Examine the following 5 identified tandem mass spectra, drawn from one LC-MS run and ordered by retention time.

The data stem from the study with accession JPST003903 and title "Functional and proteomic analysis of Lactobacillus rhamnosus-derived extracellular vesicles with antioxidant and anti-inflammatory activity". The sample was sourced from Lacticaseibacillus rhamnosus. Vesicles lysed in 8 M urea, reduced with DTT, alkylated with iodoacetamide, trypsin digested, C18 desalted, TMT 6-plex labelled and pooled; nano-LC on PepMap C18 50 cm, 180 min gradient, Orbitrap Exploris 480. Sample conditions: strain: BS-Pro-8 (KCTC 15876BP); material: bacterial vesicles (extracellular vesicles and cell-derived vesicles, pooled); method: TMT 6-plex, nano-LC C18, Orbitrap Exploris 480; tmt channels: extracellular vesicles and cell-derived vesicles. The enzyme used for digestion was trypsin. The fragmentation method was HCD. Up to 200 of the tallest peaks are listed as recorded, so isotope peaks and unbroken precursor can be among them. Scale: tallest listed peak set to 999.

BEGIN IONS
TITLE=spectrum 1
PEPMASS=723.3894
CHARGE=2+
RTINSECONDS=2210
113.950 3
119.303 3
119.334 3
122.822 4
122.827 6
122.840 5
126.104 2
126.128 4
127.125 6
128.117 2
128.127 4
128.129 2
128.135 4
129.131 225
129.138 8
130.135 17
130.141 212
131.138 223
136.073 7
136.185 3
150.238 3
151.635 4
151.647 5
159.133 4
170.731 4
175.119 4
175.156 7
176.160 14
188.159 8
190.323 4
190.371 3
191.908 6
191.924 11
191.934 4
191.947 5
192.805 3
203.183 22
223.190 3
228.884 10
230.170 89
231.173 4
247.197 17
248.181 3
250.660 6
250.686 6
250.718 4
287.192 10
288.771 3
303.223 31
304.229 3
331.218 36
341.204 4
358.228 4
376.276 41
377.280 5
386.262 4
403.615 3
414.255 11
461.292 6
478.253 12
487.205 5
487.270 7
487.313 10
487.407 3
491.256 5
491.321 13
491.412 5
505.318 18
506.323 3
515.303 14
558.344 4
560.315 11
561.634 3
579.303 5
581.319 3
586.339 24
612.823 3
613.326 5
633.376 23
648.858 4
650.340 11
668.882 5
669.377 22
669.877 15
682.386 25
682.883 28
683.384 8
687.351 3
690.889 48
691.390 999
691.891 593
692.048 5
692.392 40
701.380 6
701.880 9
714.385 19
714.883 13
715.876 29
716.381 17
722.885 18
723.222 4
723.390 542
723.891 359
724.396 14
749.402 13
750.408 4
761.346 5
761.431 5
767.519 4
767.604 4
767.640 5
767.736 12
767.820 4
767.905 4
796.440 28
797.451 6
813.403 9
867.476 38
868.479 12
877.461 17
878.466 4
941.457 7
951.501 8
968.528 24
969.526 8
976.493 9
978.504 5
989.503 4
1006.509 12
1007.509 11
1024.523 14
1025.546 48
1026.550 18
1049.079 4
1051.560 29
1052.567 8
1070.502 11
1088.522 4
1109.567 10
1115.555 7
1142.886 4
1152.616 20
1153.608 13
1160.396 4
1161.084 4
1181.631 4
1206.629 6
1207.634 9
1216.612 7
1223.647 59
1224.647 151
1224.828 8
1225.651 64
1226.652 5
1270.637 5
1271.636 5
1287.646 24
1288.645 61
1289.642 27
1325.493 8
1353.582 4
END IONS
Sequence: (+229.16)-TM(+15.99)TAYQEK(+229.16)
Confidence: strong
Modifications: a TMT 6/10/11-plex tag on the N-terminus, oxidation on M2 and a TMT 6/10/11-plex tag on K8
Ion assignments:
* 126.128 = reporter
* 127.125 = reporter
* 128.127 = reporter
* 128.129 = reporter
* 128.135 = reporter
* 129.131 = reporter
* 129.138 = reporter
* 130.135 = reporter
* 130.141 = reporter
* 131.138 = reporter
* 136.073 = Y immonium
* 230.170 = cleaved tag
* 231.173 = cleaved tag M+1
* 303.223 = a1
* 304.229 = a1 M+1
* 331.218 = b1
* 376.276 = y1
* 377.280 = y1 M+1
* 414.255 = b2-CH4SO
* 478.253 = b2
* 505.318 = y2
* 506.323 = y2 M+1
* 515.303 = b3-CH4SO
* 579.303 = b3
* 586.339 = b4-CH4SO
* 633.376 = y3
* 650.340 = b4
* 691.390 = precursor-CH4SO^2+
* 691.891 = precursor-CH4SO^2+ M+1
* 692.392 = precursor-CH4SO^2+ M+2
* 714.385 = precursor-H2O^2+
* 714.883 = precursor-H2O^2+ M+1
* 723.390 = precursor^2+
* 723.891 = precursor^2+ M+1
* 724.396 = precursor^2+ M+2
* 749.402 = b5-CH4SO
* 750.408 = b5-CH4SO M+1
* 796.440 = y4
* 813.403 = b5
* 867.476 = y5
* 868.479 = y5 M+1
* 877.461 = b6-CH4SO
* 878.466 = b6-CH4SO M+1
* 941.457 = b6
* 951.501 = y6-NH3
* 968.528 = y6
* 969.526 = y6 M+1
* 1006.509 = b7-CH4SO
* 1007.509 = b7-CH4SO M+1
* 1051.560 = y7-CH4SO
* 1052.567 = y7-CH4SO M+1
* 1070.502 = b7
* 1115.555 = y7

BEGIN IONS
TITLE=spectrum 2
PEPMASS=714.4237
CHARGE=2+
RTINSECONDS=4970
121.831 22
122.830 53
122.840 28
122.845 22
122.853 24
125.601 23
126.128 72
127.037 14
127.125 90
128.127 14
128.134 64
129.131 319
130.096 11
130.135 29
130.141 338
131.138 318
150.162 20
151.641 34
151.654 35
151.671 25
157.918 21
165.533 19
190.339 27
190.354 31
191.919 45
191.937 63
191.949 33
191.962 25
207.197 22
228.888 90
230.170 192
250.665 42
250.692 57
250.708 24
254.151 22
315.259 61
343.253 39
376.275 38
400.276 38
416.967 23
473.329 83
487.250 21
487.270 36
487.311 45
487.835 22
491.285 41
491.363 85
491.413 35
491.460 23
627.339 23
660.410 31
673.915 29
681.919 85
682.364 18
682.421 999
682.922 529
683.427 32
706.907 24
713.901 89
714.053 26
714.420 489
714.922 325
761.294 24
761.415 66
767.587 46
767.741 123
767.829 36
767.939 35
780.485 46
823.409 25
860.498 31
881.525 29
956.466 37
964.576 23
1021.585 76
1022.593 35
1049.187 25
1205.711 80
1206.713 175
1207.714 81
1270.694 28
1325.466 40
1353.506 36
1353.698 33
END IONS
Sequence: (+229.16)-IGM(+15.99)TLYQK(+229.16)
Confidence: strong
Modifications: a TMT 6/10/11-plex tag on the N-terminus, oxidation on M3 and a TMT 6/10/11-plex tag on K8
Ion assignments:
* 126.128 = reporter
* 127.125 = reporter
* 128.127 = reporter
* 128.134 = reporter
* 129.131 = reporter
* 130.135 = reporter
* 130.141 = reporter
* 131.138 = reporter
* 230.170 = cleaved tag
* 315.259 = a1
* 343.253 = b1
* 376.275 = y1
* 400.276 = b2
* 487.311 = y2-NH3
* 682.421 = precursor-CH4SO^2+
* 682.922 = precursor-CH4SO^2+ M+1
* 683.427 = precursor-CH4SO^2+ M+2
* 714.420 = precursor^2+
* 714.922 = precursor^2+ M+1
* 780.485 = y4
* 881.525 = y5
* 1021.585 = y7-CH4SO
* 1022.593 = y7-CH4SO M+1

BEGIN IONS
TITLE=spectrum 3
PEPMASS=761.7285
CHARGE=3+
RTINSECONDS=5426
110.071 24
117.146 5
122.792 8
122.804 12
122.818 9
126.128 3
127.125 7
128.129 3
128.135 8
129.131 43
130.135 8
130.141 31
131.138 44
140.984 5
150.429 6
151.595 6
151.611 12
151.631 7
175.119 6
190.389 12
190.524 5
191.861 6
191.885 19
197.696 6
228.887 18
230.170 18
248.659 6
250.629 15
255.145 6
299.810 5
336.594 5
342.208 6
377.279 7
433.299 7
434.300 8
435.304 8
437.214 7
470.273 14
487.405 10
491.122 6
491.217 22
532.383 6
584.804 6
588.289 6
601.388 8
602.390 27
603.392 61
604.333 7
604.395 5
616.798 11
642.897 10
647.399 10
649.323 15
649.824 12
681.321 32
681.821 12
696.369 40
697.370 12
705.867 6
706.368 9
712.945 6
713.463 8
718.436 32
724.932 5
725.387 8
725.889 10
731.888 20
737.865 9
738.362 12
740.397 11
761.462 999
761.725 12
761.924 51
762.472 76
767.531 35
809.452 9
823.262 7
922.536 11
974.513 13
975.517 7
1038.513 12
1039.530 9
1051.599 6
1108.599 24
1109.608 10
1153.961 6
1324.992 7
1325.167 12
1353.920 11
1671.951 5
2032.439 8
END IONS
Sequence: (+229.16)-QM(+15.99)AAYLDHGELIPEPTPR
Confidence: strong
Modifications: a TMT 6/10/11-plex tag on the N-terminus and oxidation on M2
Ion assignments:
* 110.071 = H immonium
* 126.128 = reporter
* 127.125 = reporter
* 128.129 = reporter
* 128.135 = reporter
* 129.131 = reporter
* 130.135 = reporter
* 130.141 = reporter
* 131.138 = reporter
* 175.119 = y1
* 230.170 = cleaved tag
* 255.145 = y2-NH3
* 437.214 = internal HGEL
* 470.273 = y4
* 588.289 = b8^2+
* 616.798 = b9^2+
* 681.321 = b10^2+
* 681.821 = b10^2+ M+1
* 696.369 = y6
* 697.370 = y6 M+1
* 737.865 = b11^2+
* 738.362 = b11^2+ M+1
* 740.397 = precursor-CH4SO^3+
* 761.725 = precursor^3+
* 809.452 = y7
* 922.536 = y8
* 974.513 = b7-CH4SO
* 975.517 = b7-CH4SO M+1
* 1038.513 = b7
* 1108.599 = y10
* 1109.608 = y10 M+1

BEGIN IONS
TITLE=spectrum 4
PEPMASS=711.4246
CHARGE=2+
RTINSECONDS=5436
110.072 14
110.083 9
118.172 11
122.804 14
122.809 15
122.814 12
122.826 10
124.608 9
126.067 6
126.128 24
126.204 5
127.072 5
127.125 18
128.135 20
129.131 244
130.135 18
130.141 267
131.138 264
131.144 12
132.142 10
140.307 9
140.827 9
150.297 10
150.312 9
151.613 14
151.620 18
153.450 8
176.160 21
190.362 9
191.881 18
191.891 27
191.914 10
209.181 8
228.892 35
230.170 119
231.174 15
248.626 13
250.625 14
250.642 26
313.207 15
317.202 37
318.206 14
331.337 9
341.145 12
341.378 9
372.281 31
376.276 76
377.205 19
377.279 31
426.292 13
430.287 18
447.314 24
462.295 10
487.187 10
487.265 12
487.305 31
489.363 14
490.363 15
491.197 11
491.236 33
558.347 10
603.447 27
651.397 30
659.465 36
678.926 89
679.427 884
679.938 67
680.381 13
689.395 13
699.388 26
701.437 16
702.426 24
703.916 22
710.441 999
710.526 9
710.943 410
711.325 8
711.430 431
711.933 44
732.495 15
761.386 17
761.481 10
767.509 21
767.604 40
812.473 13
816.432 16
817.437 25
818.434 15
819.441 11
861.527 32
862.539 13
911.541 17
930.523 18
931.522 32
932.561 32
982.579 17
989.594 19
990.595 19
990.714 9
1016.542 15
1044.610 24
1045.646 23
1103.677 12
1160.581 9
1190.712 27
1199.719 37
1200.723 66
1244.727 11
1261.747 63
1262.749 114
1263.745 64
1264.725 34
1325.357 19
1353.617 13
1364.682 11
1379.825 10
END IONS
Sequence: (+229.16)-M(+15.99)IASDLVAK(+229.16)
Confidence: strong
Modifications: a TMT 6/10/11-plex tag on the N-terminus, oxidation on M1 and a TMT 6/10/11-plex tag on K9
Ion assignments:
* 126.128 = reporter
* 127.125 = reporter
* 128.135 = reporter
* 129.131 = reporter
* 130.135 = reporter
* 130.141 = reporter
* 131.138 = reporter
* 131.144 = reporter
* 132.142 = reporter M+1
* 230.170 = cleaved tag
* 231.174 = cleaved tag M+1
* 376.276 = y1
* 377.205 = b1
* 377.279 = y1 M+1
* 426.292 = b2-CH4SO
* 430.287 = y2-NH3
* 447.314 = y2
* 462.295 = a2
* 659.465 = y4
* 679.427 = precursor-CH4SO^2+
* 699.388 = b5-CH4SO
* 702.426 = precursor-H2O^2+
* 711.430 = precursor^2+
* 711.933 = precursor^2+ M+1
* 812.473 = b6-CH4SO
* 861.527 = y6
* 911.541 = b7-CH4SO
* 932.561 = y7
* 982.579 = b8-CH4SO
* 1045.646 = y8

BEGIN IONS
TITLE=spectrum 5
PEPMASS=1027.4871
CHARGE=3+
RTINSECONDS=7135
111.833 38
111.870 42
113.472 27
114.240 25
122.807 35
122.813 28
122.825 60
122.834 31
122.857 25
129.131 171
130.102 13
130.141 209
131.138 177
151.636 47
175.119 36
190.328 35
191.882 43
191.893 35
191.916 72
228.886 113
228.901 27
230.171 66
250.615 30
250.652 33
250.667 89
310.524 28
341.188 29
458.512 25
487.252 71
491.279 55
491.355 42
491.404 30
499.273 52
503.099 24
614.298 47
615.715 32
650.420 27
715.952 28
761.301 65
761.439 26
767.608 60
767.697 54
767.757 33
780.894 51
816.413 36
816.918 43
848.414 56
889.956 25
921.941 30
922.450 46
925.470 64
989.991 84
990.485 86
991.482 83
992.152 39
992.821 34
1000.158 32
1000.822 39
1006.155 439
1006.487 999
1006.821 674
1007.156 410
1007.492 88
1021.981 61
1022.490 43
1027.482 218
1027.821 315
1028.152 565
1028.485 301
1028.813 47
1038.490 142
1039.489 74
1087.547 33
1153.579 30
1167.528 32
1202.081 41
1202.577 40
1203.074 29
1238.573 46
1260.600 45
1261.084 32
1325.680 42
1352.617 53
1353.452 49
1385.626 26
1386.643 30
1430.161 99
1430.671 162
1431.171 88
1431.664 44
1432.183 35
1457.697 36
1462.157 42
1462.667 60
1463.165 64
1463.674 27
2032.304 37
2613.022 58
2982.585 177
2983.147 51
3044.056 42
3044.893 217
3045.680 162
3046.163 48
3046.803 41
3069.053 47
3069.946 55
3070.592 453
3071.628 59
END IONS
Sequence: (+229.16)-M(+15.99)ADDETTK(+229.16)EEAFAEPMAFGTAGMR
Confidence: strong
Modifications: a TMT 6/10/11-plex tag on the N-terminus, oxidation on M1 and a TMT 6/10/11-plex tag on K8
Ion assignments:
* 129.131 = reporter
* 130.141 = reporter
* 131.138 = reporter
* 175.119 = y1
* 230.171 = cleaved tag
* 499.273 = b3-CH4SO
* 614.298 = b4-CH4SO
* 848.414 = b11^2+
* 921.941 = b12^2+
* 922.450 = b12^2+ M+1
* 1006.155 = precursor-CH4SO^3+
* 1006.487 = precursor-CH4SO^3+ M+1
* 1006.821 = precursor-CH4SO^3+ M+2
* 1007.156 = precursor-CH4SO^3+ M+3
* 1021.981 = b14^2+
* 1022.490 = b14^2+ M+1
* 1027.482 = precursor^3+
* 1027.821 = precursor^3+ M+1
* 1028.152 = precursor^3+ M+2
* 1028.485 = precursor^3+ M+3
* 1038.490 = y10
* 1039.489 = y10 M+1
* 1167.528 = y11
* 1202.081 = y20^2+
* 1202.577 = y20^2+ M+1
* 1203.074 = y20^2+ M+2
* 1238.573 = y12
* 1352.617 = y23^2+
* 1385.626 = y13